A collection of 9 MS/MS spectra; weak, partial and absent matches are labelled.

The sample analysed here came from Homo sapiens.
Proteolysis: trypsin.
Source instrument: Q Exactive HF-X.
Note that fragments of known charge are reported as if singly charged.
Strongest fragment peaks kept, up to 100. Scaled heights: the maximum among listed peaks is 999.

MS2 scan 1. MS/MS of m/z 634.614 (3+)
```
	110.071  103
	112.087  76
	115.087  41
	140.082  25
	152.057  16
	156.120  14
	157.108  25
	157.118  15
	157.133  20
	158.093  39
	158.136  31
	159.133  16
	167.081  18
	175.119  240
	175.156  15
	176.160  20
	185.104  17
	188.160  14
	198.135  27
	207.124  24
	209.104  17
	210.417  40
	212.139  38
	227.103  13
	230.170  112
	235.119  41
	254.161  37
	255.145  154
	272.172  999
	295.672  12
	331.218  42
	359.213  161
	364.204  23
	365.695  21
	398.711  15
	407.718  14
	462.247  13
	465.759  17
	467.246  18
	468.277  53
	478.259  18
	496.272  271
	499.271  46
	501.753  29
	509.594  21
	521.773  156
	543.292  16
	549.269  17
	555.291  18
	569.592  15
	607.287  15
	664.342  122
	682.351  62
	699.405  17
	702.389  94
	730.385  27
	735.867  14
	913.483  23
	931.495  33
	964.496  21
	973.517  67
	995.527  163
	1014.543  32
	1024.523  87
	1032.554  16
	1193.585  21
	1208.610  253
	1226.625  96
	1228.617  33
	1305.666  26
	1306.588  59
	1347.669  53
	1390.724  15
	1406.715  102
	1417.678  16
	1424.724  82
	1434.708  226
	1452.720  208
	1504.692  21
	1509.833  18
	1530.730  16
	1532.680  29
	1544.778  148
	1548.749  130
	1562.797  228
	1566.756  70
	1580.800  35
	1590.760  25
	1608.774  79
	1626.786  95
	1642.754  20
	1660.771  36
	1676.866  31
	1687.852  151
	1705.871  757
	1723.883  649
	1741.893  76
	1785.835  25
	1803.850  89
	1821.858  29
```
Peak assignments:
y1: 175.119
y2: 272.172
b1: 359.213
b2: 496.272
b4: 730.385
b4 2+: 365.695
b6: 973.517
y1-H2O: 157.108
y1-NH3: 158.093
y2-H2O: 254.161
y2-NH3: 255.145
y6-H3PO4: 664.342
b2-H2O: 478.259
b7-H3PO4 2+: 521.773
b9-H3PO4: 1306.588
b11-H3PO4: 1532.680
a1: 331.218
a2: 468.277
a4: 702.389
imm. H: 110.071
imm. R-NH3: 112.087
cleaved tag: 230.170
Candidate: [TMT6plex]-EHPHSRS[Phospho]PS[Phospho]PEPR
ID confidence: probable, 95%
Could also be: none found
Elemental formula: C71[13C]4H119N24[15N]O29P2; Protein's organism: Homo sapiens

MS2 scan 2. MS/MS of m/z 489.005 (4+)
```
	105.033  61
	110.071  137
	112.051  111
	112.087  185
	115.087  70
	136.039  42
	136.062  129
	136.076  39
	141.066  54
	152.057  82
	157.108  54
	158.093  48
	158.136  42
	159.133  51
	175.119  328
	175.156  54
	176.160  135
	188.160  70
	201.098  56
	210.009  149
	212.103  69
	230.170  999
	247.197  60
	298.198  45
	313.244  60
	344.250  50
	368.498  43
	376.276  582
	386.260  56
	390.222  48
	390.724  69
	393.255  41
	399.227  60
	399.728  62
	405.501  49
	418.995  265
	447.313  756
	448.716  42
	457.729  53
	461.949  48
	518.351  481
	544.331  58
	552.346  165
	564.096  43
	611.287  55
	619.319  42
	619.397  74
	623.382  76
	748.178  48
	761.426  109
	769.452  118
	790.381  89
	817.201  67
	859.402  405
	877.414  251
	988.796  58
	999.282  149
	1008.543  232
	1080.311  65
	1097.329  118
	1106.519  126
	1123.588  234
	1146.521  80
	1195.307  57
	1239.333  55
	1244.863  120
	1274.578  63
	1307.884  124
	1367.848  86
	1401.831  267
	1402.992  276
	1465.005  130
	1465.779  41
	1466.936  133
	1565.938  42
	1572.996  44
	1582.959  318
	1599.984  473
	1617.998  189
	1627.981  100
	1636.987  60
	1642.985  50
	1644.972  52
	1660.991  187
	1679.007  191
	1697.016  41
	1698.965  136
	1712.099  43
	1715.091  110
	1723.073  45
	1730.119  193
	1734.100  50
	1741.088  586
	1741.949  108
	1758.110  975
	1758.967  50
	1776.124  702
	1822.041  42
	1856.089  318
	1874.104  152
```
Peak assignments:
y1: 376.276
y2: 447.313
y3: 518.351
y4: 619.397
b8: 1106.519
b3-H3PO4: 552.346
b4-H3PO4: 623.382
b5-H2O: 790.381
b6-H2O: 877.414
b6-H3PO4 2+: 399.227
b8-H3PO4: 1008.543
imm. R-NH3: 112.087
cleaved tag: 230.170
b6-H3PO4 2+ isotope: 399.728
Candidate: [TMT6plex]-RPS[Phospho]ASSPNNNTAAK[TMT6plex]
ID confidence: possible, 45%
Could also be: [TMT6plex]-RPSASS[Phospho]PNNNTAAK[TMT6plex] - unlikely, 30%; [TMT6plex]-RPSAS[Phospho]SPNNNTAAK[TMT6plex] - unlikely, 20%
Too few site-determining ions to place the modification firmly.
Protein's organism: Homo sapiens

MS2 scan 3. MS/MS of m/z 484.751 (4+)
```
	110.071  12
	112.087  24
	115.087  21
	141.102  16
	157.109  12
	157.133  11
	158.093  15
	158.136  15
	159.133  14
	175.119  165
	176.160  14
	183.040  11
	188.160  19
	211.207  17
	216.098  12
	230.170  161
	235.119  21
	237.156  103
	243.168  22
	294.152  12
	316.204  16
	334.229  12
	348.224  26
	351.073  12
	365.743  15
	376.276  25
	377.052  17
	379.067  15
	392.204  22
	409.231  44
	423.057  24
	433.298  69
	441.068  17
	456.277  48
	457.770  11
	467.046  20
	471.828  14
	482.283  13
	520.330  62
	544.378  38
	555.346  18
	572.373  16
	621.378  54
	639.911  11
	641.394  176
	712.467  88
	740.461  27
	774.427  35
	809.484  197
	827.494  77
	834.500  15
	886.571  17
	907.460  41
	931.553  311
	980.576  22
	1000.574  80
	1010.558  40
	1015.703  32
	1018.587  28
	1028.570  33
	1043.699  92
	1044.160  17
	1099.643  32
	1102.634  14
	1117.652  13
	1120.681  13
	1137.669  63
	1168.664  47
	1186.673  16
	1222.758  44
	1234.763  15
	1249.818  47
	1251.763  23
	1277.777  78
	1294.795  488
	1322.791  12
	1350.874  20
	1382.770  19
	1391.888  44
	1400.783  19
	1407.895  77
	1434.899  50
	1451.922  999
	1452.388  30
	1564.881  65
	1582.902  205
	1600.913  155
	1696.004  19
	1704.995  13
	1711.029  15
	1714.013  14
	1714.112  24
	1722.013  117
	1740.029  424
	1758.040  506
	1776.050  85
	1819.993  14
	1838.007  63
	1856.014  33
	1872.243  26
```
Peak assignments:
y1: 376.276
y2: 433.298
y3: 520.330
y4: 621.378
y6: 834.500
y7: 931.553
b2 2+: 237.156
b3: 572.373
y7-NH3 2+: 457.770
y8-H3PO4: 1000.574
y9-H3PO4: 1099.643
b2-NH3: 456.277
b3-NH3: 555.346
b4-H3PO4: 641.394
b5-H3PO4: 740.461
b6-H3PO4: 907.460
a3: 544.378
imm. R-NH3: 112.087
cleaved tag: 230.170
Candidate: [TMT6plex]-SRVS[Phospho]VS[Phospho]PGRTSGK[TMT6plex]
ID confidence: confident, 99%
Could also be: none found
Elemental formula: C69[13C]8H138N22[15N]2O29P2; Protein's organism: Homo sapiens

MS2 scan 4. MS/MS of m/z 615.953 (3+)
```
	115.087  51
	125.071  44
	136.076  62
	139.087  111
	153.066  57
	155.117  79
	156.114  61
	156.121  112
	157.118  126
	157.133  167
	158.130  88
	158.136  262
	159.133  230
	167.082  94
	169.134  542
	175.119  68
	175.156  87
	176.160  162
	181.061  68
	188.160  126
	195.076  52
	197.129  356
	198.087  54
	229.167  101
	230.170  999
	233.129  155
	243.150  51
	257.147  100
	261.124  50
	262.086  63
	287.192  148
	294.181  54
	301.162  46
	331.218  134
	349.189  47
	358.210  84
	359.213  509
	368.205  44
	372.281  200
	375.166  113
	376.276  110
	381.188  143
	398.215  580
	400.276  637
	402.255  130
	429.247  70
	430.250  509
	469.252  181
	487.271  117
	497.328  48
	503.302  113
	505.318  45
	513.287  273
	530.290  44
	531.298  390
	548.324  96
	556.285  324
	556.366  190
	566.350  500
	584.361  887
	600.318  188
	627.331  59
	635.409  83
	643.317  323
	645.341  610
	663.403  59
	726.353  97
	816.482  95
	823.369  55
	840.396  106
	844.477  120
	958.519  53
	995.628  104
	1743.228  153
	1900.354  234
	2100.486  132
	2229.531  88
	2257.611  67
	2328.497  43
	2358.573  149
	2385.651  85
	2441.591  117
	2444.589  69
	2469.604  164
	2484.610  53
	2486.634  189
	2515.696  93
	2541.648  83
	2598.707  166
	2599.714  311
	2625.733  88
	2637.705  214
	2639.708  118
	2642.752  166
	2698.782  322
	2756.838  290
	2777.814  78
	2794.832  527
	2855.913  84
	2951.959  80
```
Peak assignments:
y1: 175.119
b1: 287.192
b2: 400.276
b3: 497.328
b4: 584.361
b6: 844.477
b7: 958.519
y3-H3PO4: 301.162
y4-H3PO4: 398.215
y5-H3PO4: 469.252
y6-H3PO4: 556.285
y7-H3PO4: 643.317
b4-H2O: 566.350
b5-H2O: 663.403
a2: 372.281
a4: 556.366
a6: 816.482
internal PYN: 375.166
imm. Y: 136.076
cleaved tag: 230.170
Candidate: [TMT6plex]-GLPSPYNM[Oxidation]SSAPGS[Phospho]R
ID confidence: confident, 98%
Could also be: none found
Elemental formula: C72[13C]4H122N20[15N]O28PS; Protein's organism: Homo sapiens

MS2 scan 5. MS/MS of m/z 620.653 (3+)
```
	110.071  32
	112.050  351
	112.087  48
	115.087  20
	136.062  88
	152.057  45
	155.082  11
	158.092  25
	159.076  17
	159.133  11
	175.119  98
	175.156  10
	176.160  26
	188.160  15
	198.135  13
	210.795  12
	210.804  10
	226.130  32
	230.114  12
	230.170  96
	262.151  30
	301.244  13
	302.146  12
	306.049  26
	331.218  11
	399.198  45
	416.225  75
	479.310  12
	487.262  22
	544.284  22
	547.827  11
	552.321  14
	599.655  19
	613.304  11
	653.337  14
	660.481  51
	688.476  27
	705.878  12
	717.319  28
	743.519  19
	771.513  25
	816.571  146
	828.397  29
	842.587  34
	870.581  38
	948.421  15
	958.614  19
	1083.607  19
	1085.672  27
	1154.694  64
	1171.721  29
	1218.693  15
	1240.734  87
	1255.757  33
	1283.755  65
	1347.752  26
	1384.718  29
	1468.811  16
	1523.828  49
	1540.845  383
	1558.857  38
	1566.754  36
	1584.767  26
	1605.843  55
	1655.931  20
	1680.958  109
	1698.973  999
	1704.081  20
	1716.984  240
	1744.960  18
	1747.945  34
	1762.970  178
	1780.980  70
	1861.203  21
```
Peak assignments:
y1: 175.119
y2: 262.151
y4: 416.225
y5: 544.284
b1: 331.218
b2: 688.476
y1-NH3: 158.092
y3-NH3: 302.146
y4-NH3: 399.198
y6-H3PO4: 613.304
y8-H3PO4: 828.397
b3-CH4SO: 771.513
b4-CH4SO: 870.581
b6-CH4SO: 1085.672
b7-H3PO4: 1218.693
a2: 660.481
imm. R-NH3: 112.087
cleaved tag: 230.170
Candidate: [TMT6plex]-TK[TMT6plex]M[Oxidation]VSQS[Phospho]QPGSR
ID confidence: likely, 70%
Could also be: [TMT6plex]-TK[TMT6plex]M[Oxidation]VS[Phospho]QSQPGSR - unlikely, 15%
Too few site-determining ions to place the modification firmly.
Protein's organism: Homo sapiens

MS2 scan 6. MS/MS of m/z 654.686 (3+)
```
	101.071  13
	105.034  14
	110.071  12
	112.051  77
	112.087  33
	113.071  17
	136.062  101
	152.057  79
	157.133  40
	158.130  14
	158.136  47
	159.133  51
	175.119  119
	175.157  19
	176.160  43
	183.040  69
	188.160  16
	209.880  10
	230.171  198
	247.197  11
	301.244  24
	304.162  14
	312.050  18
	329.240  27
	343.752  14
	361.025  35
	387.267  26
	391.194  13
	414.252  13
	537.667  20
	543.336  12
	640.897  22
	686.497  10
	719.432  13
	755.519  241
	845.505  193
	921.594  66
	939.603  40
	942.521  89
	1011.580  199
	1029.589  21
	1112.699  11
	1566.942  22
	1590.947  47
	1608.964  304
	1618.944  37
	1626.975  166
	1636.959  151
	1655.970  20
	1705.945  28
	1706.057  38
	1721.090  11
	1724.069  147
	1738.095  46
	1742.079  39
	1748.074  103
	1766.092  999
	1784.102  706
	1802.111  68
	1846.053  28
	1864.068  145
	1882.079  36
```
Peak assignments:
y1: 175.119
y2: 304.162
y3: 391.194
y5: 845.505
b1: 329.240
b2: 686.497
b2 2+: 343.752
y5-H2O 2+: 414.252
y7-H3PO4: 1011.580
b3-H3PO4: 755.519
a1: 301.244
imm. R-NH3: 112.087
cleaved tag: 230.171
Candidate: [TMT6plex]-VK[TMT6plex]S[Phospho]PS[Phospho]PK[TMT6plex]SER
ID confidence: probable, 95%
Could also be: none found
Elemental formula: C71[13C]12H145N18[15N]3O28P2; Protein's organism: Homo sapiens

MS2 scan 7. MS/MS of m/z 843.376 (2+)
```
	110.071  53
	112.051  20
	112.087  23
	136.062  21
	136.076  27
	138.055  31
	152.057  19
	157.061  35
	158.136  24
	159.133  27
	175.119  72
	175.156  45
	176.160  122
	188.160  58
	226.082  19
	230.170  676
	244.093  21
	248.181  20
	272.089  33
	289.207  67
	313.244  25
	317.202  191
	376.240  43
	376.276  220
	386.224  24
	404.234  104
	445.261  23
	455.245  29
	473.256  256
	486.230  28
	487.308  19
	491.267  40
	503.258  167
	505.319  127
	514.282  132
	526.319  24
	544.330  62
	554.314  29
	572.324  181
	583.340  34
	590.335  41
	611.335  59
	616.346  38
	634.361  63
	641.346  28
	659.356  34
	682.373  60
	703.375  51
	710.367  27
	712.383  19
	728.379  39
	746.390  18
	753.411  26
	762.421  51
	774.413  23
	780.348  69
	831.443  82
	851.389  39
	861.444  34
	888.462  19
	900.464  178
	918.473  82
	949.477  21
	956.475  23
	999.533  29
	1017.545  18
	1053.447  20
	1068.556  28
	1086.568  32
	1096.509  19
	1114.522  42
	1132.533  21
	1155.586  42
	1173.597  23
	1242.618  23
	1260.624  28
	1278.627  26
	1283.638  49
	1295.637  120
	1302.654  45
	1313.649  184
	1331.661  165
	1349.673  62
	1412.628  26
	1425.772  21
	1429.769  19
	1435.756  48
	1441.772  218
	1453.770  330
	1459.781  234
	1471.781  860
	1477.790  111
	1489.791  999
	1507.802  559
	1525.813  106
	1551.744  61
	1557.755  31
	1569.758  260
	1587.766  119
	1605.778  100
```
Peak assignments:
y1: 376.276
y2: 505.319
y3: 634.361
y4: 762.421
b1: 317.202
b2: 404.234
y2-H2O: 487.308
y3-H2O: 616.346
y5-H3PO4: 831.443
y6-H3PO4: 918.473
y7-H3PO4: 1017.545
b2-H2O: 386.224
b3-H3PO4: 473.256
b4-H3PO4: 572.324
b5-H3PO4: 659.356
a1: 289.207
a2: 376.240
cleaved tag: 230.170
Candidate: [TMT6plex]-SSS[Phospho]VSS[Phospho]QEEK[TMT6plex]
ID confidence: likely, 65%
Could also be: [TMT6plex]-SSSVS[Phospho]S[Phospho]QEEK[TMT6plex] - unlikely, 35%
Too few site-determining ions to place the modification firmly.
Protein's organism: Homo sapiens

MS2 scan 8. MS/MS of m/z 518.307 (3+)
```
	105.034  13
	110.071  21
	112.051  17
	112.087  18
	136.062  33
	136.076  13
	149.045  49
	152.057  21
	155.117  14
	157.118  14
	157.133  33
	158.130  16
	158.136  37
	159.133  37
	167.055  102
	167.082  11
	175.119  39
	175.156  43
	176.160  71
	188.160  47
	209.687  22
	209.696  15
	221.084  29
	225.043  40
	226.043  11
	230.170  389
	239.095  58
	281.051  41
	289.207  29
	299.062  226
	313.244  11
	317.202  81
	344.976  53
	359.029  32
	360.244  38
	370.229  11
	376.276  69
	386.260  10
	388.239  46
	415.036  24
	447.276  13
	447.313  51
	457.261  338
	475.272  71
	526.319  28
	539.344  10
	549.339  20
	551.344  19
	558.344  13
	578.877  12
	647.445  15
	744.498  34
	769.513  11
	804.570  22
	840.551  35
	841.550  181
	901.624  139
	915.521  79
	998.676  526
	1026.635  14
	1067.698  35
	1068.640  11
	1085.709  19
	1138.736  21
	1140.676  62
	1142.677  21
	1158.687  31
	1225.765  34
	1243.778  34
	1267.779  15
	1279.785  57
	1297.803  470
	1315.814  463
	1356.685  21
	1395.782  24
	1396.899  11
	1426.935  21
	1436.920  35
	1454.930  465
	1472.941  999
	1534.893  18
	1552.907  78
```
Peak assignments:
y1: 376.276
y2: 447.313
y3: 804.570
y4: 901.624
y5: 998.676
b1: 317.202
b2: 388.239
y6-H3PO4: 1067.698
y7-H3PO4: 1138.736
b2-H2O: 370.229
b3-H3PO4: 457.261
a1: 289.207
a2: 360.244
parent: 1552.907
cleaved tag: 230.170
Candidate: [TMT6plex]-SAS[Phospho]PPK[TMT6plex]AK[TMT6plex]
ID confidence: confident, 99%
Could also be: none found
Elemental formula: C58[13C]12H121N13[15N]3O20P; Protein's organism: Homo sapiens

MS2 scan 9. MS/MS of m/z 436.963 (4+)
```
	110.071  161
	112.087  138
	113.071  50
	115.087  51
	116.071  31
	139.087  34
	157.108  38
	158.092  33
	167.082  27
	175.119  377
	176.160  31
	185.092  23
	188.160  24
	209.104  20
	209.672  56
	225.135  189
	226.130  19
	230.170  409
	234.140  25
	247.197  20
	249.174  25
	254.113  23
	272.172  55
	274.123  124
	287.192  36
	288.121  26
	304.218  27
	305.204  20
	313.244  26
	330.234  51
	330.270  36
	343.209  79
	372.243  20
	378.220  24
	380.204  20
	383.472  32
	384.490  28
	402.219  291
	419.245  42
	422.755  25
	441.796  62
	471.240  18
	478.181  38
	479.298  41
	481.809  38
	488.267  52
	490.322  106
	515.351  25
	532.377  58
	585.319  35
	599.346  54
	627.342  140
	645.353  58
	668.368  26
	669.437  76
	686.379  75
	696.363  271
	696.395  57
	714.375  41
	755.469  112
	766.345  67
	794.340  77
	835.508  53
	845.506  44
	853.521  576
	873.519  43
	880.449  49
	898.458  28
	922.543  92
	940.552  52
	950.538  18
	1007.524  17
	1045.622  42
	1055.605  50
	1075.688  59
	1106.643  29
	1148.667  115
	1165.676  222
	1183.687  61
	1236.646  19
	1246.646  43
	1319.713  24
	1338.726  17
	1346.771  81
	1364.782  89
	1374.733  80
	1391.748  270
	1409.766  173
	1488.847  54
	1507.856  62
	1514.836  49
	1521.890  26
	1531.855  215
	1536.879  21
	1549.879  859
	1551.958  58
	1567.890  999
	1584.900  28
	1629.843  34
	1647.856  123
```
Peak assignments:
y1: 175.119
y2: 532.377
y3: 669.437
y5: 853.521
b1: 287.192
b2: 402.219
y1-H2O: 157.108
y1-NH3: 158.092
y2-NH3: 515.351
y5-H2O: 835.508
y6-H3PO4: 922.543
b3-H3PO4: 471.240
b4-H3PO4: 627.342
b5-H3PO4: 794.340
imm. H: 110.071
imm. R-NH3: 112.087
cleaved tag: 230.170
Candidate: [TMT6plex]-GDS[Phospho]RS[Phospho]PSHK[TMT6plex]R
ID confidence: probable, 95%
Could also be: none found
Elemental formula: C60[13C]8H117N21[15N]2O26P2; Protein's organism: Homo sapiens